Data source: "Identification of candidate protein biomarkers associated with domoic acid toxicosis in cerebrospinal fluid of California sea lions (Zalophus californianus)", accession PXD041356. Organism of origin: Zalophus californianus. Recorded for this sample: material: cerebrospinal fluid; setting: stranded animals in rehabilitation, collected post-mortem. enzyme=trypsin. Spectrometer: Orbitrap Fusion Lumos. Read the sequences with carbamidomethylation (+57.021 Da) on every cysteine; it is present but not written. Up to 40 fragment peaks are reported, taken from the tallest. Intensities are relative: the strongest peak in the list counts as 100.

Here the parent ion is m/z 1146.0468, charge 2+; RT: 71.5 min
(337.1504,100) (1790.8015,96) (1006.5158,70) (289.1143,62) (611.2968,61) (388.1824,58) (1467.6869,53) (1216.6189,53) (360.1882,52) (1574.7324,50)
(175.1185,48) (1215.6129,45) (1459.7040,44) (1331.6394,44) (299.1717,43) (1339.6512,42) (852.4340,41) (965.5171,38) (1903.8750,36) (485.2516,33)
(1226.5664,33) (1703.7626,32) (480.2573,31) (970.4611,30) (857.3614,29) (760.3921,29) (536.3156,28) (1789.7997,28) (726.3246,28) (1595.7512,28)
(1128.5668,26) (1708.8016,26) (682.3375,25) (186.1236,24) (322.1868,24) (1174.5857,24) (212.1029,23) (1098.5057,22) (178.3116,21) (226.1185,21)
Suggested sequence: EPQVNQQQLQQLMDMGFTR
Estimated probability: 90%
Mods: none | Mass error: -1.9 ppm | Protein match: E3 ubiquitin-protein ligase HUWE1 (HUWE1, A0A6J2EAX9) | Organism: Zalophus californianus | Measured neutral mass: 2290.079 Da | Order not fixed by the main ion series: E1-Q6, G16-T18
Fragment matches: b3-H2O at 337.1504; y5 at 611.2968; y1 at 175.1185; y11 at 1339.6512; y10 at 1226.5664; y4 at 480.2573; y8 at 970.4611; y7 at 857.3614; y6 at 726.3246; y13 at 1595.7512; y9 at 1098.5057